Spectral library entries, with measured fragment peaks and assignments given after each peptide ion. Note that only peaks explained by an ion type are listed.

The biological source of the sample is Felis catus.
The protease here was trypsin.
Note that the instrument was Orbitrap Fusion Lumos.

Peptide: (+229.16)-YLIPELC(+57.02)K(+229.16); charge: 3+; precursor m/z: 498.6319
peak_mz = 102.055, ab = 0.118, assignment = immonium E
peak_mz = 133.043, ab = 0.065, assignment = immonium C(cam)
peak_mz = 136.075, ab = 0.294, assignment = immonium Y
peak_mz = 199.107, ab = 0.173, assignment = int. PE-CO
peak_mz = 227.102, ab = 0.213, assignment = int. PE
peak_mz = 230.169, ab = 0.785, assignment = whole tag
peak_mz = 268.657, ab = 0.099, assignment = y_2++
peak_mz = 365.237, ab = 0.089, assignment = a_1
peak_mz = 376.275, ab = 0.799, assignment = y_1
peak_mz = 393.233, ab = 0.397, assignment = b_1
peak_mz = 429.238, ab = 0.093, assignment = y_5-H2O++
peak_mz = 438.244, ab = 0.142, assignment = y_5++
peak_mz = 478.321, ab = 0.094, assignment = a_2
peak_mz = 506.317, ab = 0.975, assignment = b_2
peak_mz = 536.306, ab = 0.913, assignment = y_2
peak_mz = 591.405, ab = 0.179, assignment = a_3
peak_mz = 619.400, ab = 1.000, assignment = b_3
peak_mz = 649.388, ab = 0.516, assignment = y_3
peak_mz = 760.423, ab = 0.126, assignment = y_4-H2O
peak_mz = 778.429, ab = 0.203, assignment = y_4
peak_mz = 845.496, ab = 0.353, assignment = b_5
peak_mz = 875.485, ab = 0.145, assignment = y_5
Chance of being right: 0.99

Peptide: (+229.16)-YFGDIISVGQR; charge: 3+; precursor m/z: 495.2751
peak_mz = 120.080, ab = 0.079, assignment = immonium F
peak_mz = 136.075, ab = 0.245, assignment = immonium Y
peak_mz = 158.092, ab = 0.016, assignment = y_1-NH3
peak_mz = 159.112, ab = 0.049, assignment = int. SV-CO
peak_mz = 175.118, ab = 0.073, assignment = y_1
peak_mz = 186.086, ab = 0.022, assignment = int. GQ
peak_mz = 187.107, ab = 0.016, assignment = int. SV
peak_mz = 201.123, ab = 0.026, assignment = int. IS
peak_mz = 226.117, ab = 0.017, assignment = int. SVG-H2O
peak_mz = 230.169, ab = 0.069, assignment = whole tag
peak_mz = 244.129, ab = 0.019, assignment = int. SVG
peak_mz = 320.123, ab = 0.015, assignment = int. FGD
peak_mz = 343.172, ab = 0.027, assignment = y_3-NH3
peak_mz = 360.198, ab = 0.158, assignment = y_3
peak_mz = 365.236, ab = 0.019, assignment = a_1
peak_mz = 393.232, ab = 0.040, assignment = b_1
peak_mz = 459.266, ab = 0.107, assignment = y_4
peak_mz = 528.287, ab = 0.021, assignment = y_5-H2O
peak_mz = 529.274, ab = 0.018, assignment = y_5-NH3
peak_mz = 540.300, ab = 0.043, assignment = b_2
peak_mz = 546.298, ab = 0.547, assignment = y_5
peak_mz = 597.322, ab = 0.045, assignment = b_3
peak_mz = 641.370, ab = 0.021, assignment = y_6-H2O
peak_mz = 659.382, ab = 0.127, assignment = y_6
peak_mz = 712.348, ab = 1.000, assignment = b_4
peak_mz = 797.436, ab = 0.046, assignment = a_5
peak_mz = 825.431, ab = 0.306, assignment = b_5
peak_mz = 1007.537, ab = 0.038, assignment = b_7-H2O
Chance of being right: 0.99

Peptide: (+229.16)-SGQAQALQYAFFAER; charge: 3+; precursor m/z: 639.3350
peak_mz = 101.070, ab = 0.186, assignment = immonium Q
peak_mz = 120.080, ab = 0.226, assignment = immonium F
peak_mz = 136.075, ab = 0.190, assignment = immonium Y
peak_mz = 157.133, ab = 0.067, assignment = int. AL-CO
peak_mz = 175.118, ab = 0.212, assignment = y_1
peak_mz = 185.128, ab = 0.046, assignment = int. AL
peak_mz = 200.102, ab = 0.124, assignment = int. QA
peak_mz = 219.112, ab = 0.065, assignment = int. AF
peak_mz = 230.169, ab = 0.237, assignment = whole tag
peak_mz = 235.107, ab = 0.052, assignment = int. YA
peak_mz = 242.149, ab = 0.113, assignment = int. LQ
peak_mz = 304.160, ab = 0.051, assignment = y_2
peak_mz = 317.201, ab = 0.052, assignment = b_1
peak_mz = 358.171, ab = 0.049, assignment = y_3-NH3
peak_mz = 366.180, ab = 0.062, assignment = int. AFF
peak_mz = 374.222, ab = 0.066, assignment = b_2
peak_mz = 375.198, ab = 0.091, assignment = y_3
peak_mz = 474.286, ab = 0.086, assignment = a_3
peak_mz = 502.281, ab = 0.754, assignment = b_3
peak_mz = 505.240, ab = 0.061, assignment = y_4-NH3
peak_mz = 522.266, ab = 0.232, assignment = y_4
peak_mz = 545.322, ab = 0.085, assignment = a_4
peak_mz = 556.291, ab = 0.070, assignment = b_4-NH3
peak_mz = 573.318, ab = 0.478, assignment = b_4
peak_mz = 669.334, ab = 0.380, assignment = y_5
peak_mz = 673.380, ab = 0.126, assignment = a_5
peak_mz = 701.375, ab = 0.785, assignment = b_5
peak_mz = 740.371, ab = 0.582, assignment = y_6
peak_mz = 744.417, ab = 0.143, assignment = a_6
peak_mz = 755.392, ab = 0.056, assignment = b_6-NH3
peak_mz = 772.412, ab = 1.000, assignment = b_6
peak_mz = 885.496, ab = 0.251, assignment = b_7
peak_mz = 903.432, ab = 0.809, assignment = y_7
peak_mz = 1013.555, ab = 0.123, assignment = b_8
peak_mz = 1014.466, ab = 0.206, assignment = y_8-NH3
peak_mz = 1031.491, ab = 0.600, assignment = y_8
peak_mz = 1144.575, ab = 0.146, assignment = y_9
peak_mz = 1215.610, ab = 0.110, assignment = y_10
Chance of being right: 0.99

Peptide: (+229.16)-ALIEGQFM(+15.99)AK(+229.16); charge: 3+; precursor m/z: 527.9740
peak_mz = 101.071, ab = 0.123, assignment = immonium Q
peak_mz = 102.055, ab = 0.100, assignment = immonium E
peak_mz = 120.080, ab = 0.745, assignment = immonium F
peak_mz = 230.169, ab = 0.495, assignment = whole tag
peak_mz = 301.206, ab = 0.252, assignment = b_1
peak_mz = 371.210, ab = 0.141, assignment = y_4++
peak_mz = 376.275, ab = 0.996, assignment = y_1
peak_mz = 414.290, ab = 0.364, assignment = b_2
peak_mz = 447.312, ab = 1.000, assignment = y_2
peak_mz = 506.641, ab = 0.188, assignment = parent-CH4SO+++
peak_mz = 530.349, ab = 0.344, assignment = y_3-CH4SO
peak_mz = 594.347, ab = 0.324, assignment = y_3
peak_mz = 656.416, ab = 0.549, assignment = b_4
peak_mz = 713.439, ab = 0.221, assignment = b_5
peak_mz = 741.412, ab = 0.148, assignment = y_4
peak_mz = 813.497, ab = 0.172, assignment = a_6
peak_mz = 841.495, ab = 0.736, assignment = b_6
Chance of being right: 0.99